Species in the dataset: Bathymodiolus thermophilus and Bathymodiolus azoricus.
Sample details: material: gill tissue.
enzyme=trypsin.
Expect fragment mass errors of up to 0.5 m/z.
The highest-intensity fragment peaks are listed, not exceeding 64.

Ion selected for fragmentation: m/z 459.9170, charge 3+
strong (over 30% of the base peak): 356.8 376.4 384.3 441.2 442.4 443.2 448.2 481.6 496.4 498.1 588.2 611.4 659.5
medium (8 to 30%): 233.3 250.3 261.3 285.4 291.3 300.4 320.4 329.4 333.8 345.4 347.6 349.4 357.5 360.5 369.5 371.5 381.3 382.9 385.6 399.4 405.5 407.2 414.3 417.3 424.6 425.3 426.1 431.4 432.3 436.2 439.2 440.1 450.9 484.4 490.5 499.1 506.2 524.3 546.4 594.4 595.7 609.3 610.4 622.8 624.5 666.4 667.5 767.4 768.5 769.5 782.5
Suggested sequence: ANNVVITGLDSFK
Confidence: 0.99
Alternative assignments: none in contention
Mods: none | Chemical formula: C61H100N16O20 | Backbone bonds with an ion: 6 of 12 | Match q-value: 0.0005 | Measured neutral mass: 1376.729 Da
Annotation:
* 333.8 = y6++
* 356.8 = b7++
* 376.4 = b8-H2O++
* 381.3 = y3+
* 384.3 = y7++
* 441.2 = y8++
* 490.5 = y9++ or b10-H2O++
* 496.4 = y4+
* 609.3 = y5+
* 611.4 = b6+
* 666.4 = y6+
* 667.5 = y6+ isotope
* 767.4 = y7+
* 768.5 = y7+ isotope
* 769.5 = b8+